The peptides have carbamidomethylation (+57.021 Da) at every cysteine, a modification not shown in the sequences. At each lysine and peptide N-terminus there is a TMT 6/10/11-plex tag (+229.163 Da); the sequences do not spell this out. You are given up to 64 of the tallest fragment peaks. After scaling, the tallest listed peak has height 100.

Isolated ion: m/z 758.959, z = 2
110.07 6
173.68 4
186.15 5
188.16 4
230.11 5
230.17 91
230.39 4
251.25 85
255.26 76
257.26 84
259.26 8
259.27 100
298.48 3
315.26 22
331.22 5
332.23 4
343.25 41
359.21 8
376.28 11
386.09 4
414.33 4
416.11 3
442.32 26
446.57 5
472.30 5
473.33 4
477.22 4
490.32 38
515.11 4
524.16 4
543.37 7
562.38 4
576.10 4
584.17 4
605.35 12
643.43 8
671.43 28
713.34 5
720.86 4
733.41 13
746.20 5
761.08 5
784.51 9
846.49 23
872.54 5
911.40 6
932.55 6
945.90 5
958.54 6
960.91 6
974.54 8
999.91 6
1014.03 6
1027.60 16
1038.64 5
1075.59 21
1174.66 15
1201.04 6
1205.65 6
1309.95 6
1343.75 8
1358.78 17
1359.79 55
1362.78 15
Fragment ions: [(376.28, "y1 +K"), (490.32, "y2 +N"), (605.35, "y3 +D"), (733.41, "y4 +Q"), (846.49, "y5 +I"), (974.54, "y6 +Q"), (1075.59, "y7 +T"), (1174.66, "y8 +V"), (343.25, "b1 +L"), (442.32, "b2 +V"), (543.37, "b3 +T"), (671.43, "b4 +Q"), (784.51, "b5 +I"), (1027.60, "b7 +QD"), (315.26, "a1"), (414.33, "a2"), (643.43, "a4"), (230.17, "intact tag")]
Putative peptide: LVTQIQDNK
Confidence in the match: confident, 99%
Theoretical neutral mass: 1515.9026 Da
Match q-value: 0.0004
Protein match: Mitochondrial import receptor subunit TOM40 (MGAL_10B074369, A0A8B6EVJ7)
Neutral mass: 1515.903 Da
Residues the ladder does not order: none

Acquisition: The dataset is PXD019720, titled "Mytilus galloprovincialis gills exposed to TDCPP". Species sampled: Mytilus galloprovincialis. Digestion was done with trypsin. MS/MS acquired on LTQ Orbitrap Elite.